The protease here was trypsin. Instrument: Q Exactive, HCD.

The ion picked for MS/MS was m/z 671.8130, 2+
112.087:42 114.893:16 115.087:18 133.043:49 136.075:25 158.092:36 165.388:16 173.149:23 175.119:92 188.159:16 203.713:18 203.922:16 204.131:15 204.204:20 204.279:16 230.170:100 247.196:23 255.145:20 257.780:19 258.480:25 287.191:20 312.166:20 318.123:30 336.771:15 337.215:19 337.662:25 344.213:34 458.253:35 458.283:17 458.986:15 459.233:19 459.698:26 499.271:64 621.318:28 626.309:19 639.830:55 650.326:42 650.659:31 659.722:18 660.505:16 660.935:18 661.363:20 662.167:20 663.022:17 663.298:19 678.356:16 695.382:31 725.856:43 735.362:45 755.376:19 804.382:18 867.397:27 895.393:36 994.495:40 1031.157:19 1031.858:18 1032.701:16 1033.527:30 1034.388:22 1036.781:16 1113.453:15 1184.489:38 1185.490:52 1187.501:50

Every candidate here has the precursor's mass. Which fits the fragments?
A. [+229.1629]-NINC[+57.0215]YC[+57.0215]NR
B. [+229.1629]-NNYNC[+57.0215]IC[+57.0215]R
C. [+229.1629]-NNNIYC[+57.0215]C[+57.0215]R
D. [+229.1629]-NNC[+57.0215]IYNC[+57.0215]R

Best fit: B
b and y ion matches: 2 for A, 6 for B, 3 for C and 3 for D.

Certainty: 0.98
Peak identities: R-NH3 immonium at 112.087, C(cam) immonium at 133.043, Y immonium at 136.075, y1-NH3 at 158.092, y1 at 175.119, cleaved tag at 230.170, y2-NH3 at 318.123, b1 at 344.213, b2 at 458.253, b3 at 621.318, precursor-NH3^2+ at 663.298, b4 at 735.362, a5 at 867.397, b5 at 895.393